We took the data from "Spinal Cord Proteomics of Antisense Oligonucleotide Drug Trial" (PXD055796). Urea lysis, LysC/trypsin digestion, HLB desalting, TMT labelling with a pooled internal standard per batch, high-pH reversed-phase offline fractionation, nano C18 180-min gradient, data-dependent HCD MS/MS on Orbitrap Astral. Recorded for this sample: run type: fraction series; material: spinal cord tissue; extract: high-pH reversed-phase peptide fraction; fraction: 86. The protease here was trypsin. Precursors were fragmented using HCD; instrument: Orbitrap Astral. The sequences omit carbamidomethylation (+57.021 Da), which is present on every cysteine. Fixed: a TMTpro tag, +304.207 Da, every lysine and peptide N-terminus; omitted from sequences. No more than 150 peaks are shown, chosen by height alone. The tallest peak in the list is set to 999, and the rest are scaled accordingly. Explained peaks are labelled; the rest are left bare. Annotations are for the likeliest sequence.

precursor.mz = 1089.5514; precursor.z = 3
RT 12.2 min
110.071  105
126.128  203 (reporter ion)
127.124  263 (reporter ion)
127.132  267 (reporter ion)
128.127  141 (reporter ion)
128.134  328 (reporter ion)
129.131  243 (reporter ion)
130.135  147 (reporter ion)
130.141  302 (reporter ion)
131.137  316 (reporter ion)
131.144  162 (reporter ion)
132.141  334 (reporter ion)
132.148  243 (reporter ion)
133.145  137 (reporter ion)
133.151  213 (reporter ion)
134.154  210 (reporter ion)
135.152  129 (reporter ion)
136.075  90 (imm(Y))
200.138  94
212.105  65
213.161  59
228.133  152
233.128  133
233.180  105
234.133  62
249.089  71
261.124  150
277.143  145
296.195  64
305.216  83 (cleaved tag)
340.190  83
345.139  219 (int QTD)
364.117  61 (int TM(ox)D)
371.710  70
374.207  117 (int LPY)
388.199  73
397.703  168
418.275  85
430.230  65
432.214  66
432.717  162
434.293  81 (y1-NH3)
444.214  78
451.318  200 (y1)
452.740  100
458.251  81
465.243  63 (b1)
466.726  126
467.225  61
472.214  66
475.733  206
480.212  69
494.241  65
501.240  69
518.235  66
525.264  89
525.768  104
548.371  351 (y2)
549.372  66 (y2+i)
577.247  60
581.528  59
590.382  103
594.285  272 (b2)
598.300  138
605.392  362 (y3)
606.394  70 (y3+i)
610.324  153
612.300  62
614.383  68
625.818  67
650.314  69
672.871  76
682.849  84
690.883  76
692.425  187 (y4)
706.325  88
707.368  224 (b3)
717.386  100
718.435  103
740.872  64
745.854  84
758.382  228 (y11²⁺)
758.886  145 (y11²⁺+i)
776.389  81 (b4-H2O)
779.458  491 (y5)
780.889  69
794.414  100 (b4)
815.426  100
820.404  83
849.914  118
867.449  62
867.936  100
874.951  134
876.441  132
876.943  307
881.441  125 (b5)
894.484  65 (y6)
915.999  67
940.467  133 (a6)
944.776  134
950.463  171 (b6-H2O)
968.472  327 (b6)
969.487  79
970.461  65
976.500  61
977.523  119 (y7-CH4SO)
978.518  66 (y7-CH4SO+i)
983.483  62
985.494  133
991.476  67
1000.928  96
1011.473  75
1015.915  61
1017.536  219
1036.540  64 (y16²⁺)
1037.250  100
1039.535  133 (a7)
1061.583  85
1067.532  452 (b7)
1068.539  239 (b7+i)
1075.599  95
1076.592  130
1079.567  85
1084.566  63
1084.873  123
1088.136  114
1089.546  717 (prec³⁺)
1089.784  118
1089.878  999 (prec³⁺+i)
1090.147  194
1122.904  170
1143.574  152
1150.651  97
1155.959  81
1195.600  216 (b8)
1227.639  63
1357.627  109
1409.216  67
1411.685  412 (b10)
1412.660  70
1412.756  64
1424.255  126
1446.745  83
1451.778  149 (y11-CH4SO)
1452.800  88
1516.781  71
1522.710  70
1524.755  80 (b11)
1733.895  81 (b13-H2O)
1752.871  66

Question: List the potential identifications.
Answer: {"CELSSSVQTDINLPYLTM(ox)DSSGPK": "99%"}

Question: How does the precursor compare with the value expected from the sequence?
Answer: Calculated m/z: 1089.5521; error: -0.6 ppm.

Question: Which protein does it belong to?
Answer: Stress-70 protein, mitochondrial (HSPA9, P38646), residues 317 to 340.